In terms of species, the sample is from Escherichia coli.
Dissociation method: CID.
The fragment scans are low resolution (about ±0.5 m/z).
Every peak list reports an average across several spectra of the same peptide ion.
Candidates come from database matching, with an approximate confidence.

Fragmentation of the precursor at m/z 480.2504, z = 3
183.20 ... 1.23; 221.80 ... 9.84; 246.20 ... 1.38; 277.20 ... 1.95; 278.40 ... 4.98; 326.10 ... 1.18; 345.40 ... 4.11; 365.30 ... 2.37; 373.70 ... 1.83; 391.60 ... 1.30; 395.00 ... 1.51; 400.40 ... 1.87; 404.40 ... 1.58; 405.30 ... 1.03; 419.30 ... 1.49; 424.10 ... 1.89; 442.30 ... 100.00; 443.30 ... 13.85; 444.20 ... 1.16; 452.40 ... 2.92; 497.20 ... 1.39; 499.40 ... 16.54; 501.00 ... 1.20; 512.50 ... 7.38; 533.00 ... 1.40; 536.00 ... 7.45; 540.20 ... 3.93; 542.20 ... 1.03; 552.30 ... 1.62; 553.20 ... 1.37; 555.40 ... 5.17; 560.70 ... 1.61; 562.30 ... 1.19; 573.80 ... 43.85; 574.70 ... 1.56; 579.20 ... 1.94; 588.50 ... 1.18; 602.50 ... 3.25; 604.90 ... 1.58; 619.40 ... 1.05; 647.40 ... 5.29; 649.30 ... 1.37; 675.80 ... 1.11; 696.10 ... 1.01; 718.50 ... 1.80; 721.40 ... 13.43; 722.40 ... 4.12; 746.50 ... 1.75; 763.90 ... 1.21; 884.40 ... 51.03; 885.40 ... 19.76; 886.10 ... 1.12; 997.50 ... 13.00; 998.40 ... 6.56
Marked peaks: y3 +VAR 345.40; y4 +P 442.30; y4²⁺ 221.80; y5 +L 555.40; y5²⁺ 278.40; b6 721.40; b7 +Y 884.40; b8 +L 997.50; b8²⁺ or y9-H2O²⁺ 499.40; y4 isotope 443.30; b6 isotope 722.40; b7 isotope 885.40; b8 isotope 998.40
Rank 1: YPYEPAYLPVAR
Probability correct: 0.99
Molecular formula: C70H99N15O18 | Monoisotopic mass: 1437.7293 Da | Share of listed intensity explained: 68% | Bond coverage: 4 of 11 | Source protein: Starvation-sensing protein RspA (rspA, P38104) | Residues: 384-395 | Residues the ladder does not order: Y1-A6, V10-R12